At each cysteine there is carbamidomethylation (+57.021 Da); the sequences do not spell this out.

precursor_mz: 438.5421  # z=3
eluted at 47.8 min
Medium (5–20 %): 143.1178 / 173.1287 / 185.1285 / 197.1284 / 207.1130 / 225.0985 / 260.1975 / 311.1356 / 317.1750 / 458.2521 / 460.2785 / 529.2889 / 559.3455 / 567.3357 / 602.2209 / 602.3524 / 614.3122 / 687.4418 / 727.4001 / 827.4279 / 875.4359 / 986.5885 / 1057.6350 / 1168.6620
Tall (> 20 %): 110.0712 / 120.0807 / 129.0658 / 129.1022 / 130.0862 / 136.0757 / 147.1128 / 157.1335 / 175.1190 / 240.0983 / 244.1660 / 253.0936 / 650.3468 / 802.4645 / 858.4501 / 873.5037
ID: DHSFDVDHTKL
Match confidence: high
PTMs: none | Chemical formula: C57H84N16O20 | Bonds covered: 4 of 10 | Observed mass: 1312.604 Da | Stretches of unproven order: D1-H2, S3-F4, V6-T9, K10-L11
Peaks accounted for: imm H = 110.0712; imm F = 120.0807; a2 = 225.0985; b2 = 253.0936; y2 = 260.1975; b5 = 602.2209; y7 = 827.4279

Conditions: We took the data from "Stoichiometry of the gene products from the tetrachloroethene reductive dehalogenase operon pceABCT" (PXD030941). Digestion enzyme: trypsin. Acquisition was done on Orbitrap Exploris 480.